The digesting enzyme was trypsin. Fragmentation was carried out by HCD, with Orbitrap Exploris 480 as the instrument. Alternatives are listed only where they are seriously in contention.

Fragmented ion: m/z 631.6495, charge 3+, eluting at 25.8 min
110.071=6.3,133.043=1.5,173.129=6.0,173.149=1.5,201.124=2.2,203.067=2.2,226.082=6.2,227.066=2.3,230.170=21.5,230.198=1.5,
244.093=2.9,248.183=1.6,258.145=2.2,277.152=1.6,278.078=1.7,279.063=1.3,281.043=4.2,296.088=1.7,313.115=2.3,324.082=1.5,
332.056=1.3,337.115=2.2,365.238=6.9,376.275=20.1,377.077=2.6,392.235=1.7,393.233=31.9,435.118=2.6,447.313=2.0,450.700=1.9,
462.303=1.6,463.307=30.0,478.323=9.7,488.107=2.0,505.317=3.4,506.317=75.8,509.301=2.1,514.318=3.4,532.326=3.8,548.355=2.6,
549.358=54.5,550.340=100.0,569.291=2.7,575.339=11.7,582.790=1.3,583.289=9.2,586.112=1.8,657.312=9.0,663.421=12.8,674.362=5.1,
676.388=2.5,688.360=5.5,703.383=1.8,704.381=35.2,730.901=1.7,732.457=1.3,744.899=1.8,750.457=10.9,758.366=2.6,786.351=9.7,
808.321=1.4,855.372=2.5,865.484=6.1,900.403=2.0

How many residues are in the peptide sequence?
It contains 12 residues.

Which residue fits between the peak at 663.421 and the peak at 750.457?
The gap comes to 87.036. The residue that fits is serine (S), residue mass 87.032.

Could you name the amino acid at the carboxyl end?
The residue is lysine (K).

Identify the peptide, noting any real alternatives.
{"[TMT6plex]-YIC[Trioxidation]ENQDSISSK[TMT6plex]": 0.90}

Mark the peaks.
173.129 -> int SI-CO, 201.124 -> int SI, 203.067 -> int DS, 226.082 -> int EN-H2O, 230.170 -> whole tag, 244.093 -> int EN, 281.043 -> int C[Trioxidation]E, 365.238 -> a1, 376.275 -> y1, 393.233 -> b1, 463.307 -> y2, 478.323 -> a2, 506.317 -> b2, 532.326 -> y3-H2O, 550.340 -> y3, 657.312 -> b3, 663.421 -> y4, 750.457 -> y5, 786.351 -> b4, 865.484 -> y6, 900.403 -> b5

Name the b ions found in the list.
b1, b2, b3, b4 and b5.

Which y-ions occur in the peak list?
y1, y2, y3, y4, y5 and y6.